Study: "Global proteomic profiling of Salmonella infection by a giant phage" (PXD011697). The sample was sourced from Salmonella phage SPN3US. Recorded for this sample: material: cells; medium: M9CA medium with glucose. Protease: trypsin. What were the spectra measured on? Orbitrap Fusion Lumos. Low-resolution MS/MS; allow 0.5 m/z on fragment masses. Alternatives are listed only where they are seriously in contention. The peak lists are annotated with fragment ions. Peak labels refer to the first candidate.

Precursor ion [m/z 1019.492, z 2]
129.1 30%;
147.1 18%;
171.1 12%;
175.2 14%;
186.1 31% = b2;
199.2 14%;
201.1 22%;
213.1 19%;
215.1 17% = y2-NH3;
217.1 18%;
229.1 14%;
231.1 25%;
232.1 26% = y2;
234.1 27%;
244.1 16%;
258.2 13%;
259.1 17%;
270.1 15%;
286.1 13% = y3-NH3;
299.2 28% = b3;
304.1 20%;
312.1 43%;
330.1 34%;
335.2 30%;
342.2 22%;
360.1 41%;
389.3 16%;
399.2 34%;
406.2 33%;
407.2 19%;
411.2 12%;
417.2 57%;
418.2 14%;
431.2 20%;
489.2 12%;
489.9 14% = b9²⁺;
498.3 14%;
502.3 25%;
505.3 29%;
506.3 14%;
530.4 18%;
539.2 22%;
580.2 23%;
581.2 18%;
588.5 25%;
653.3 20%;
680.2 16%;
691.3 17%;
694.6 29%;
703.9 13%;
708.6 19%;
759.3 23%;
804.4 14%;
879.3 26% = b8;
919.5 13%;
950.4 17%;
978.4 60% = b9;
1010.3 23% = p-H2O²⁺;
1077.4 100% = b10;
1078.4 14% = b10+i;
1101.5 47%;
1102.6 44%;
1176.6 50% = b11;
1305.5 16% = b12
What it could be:
1. NAIVDHNDVVVETEEAANV [99%]
PTMs: none
Molecular formula: C85H136N24O34
Backbone bonds with an ion: 8 of 18
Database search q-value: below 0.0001
Protein match: Uncharacterized protein (SPN3US_0038, G5DED1)
Residues: 188-206
Organism: Salmonella phage
Observed mass: 2036.969 Da
Order taken from the database: N1-A2, V4-D8, T13-A17, N18-V19